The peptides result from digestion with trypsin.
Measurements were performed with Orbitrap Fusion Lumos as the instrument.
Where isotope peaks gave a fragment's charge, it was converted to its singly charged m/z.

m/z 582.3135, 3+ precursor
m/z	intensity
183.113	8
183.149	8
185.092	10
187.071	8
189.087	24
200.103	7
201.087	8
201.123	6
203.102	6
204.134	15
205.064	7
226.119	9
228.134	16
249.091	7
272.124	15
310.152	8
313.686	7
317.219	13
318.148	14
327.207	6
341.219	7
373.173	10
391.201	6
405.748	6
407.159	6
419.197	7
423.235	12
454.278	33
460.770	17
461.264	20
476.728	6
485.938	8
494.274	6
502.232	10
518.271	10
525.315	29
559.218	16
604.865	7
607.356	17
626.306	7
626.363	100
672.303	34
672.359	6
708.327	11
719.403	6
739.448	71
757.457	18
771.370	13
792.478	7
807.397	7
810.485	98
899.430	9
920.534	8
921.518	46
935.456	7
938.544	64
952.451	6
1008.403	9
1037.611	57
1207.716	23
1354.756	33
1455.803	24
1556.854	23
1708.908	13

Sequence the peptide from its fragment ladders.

The precursor, m/z 582.3135 with charge state 3+, has neutral mass 1743.919 Da.

For the y series, read from the C-terminus and start from water plus a proton (19.018):
y2 204.134: +185.116 = possibly G + K
y3 317.219: +113.085 = L/I
y4 454.278: +137.059 = H
y5 525.315: +71.037 = A
y6 626.363: +101.048 = T
y7 739.448: +113.085 = L/I
y8 810.485: +71.037 = A
y9 938.544: +128.059 = Q
y10 1037.611: +99.067 = V
y12 1207.716: +170.105 = possibly A + V, or G + L/I
y13 1354.756: +147.040 = M(+15.99)
y14 1455.803: +101.047 = T
y15 1556.854: +101.051 = T
What remains between the final y ion and the whole peptide (MH+)? 188.07 = possibly G + M, or S + T

b-ion ladder, read starting at the N-terminus, from a single proton (1.007):
b2 189.087: +188.080 = possibly G + M, or S + T
b ion 708.327: +519.240 = a gap, left open
b ion 807.397: +99.070 = V
b ion 935.456: +128.059 = Q

The steps fix [188.080 Da]TTM(ox)[170.105 Da]VQALTAHL[185.116 Da], where a mass stands for residues that they leave open. Mass does not tell L from I, so L stands for either.

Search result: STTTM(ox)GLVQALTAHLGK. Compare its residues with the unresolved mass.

188.080 Da is ST, whose residues add up to 188.080.
170.105 Da is GL, whose residues add up to 170.106.
185.116 Da is GK, whose residues add up to 185.116.
Total: 1743.919 Da calculated, 1743.919 Da from the precursor.

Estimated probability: 0.99
Marked peaks: 626.363: y6; 810.485: y8; 739.448: y7; 938.544: y9; 1037.611: y10; 921.518: y9-NH3; 1354.756: y13; 454.278: y4; 525.315: y5; 189.087: b2; 1455.803: y14; 1556.854: y15; 1207.716: y12; 461.264: y9-NH3++; 460.770: y9-H2O++; 228.134: internal VQ; 204.134: y2; 272.124: b3-H2O; 318.148: internal M(ox)GL; 317.219: y3; 423.235: internal LTAH; 708.327: b7; 185.092: internal TT-H2O; 373.173: b4-H2O; 920.534: y9-H2O; 310.152: internal TAH; 485.938: y14+++; 200.103: internal QA; 249.091: internal TM(ox); 792.478: y8-H2O; 419.197: internal TM(ox)GL; 341.219: internal LVQ; 935.456: b9; 313.686: y6++; 807.397: b8; 205.064: internal M(ox)G; 719.403: y14-H2O++; 407.159: internal TTM(ox)G; 405.748: y8++; 203.102: internal TT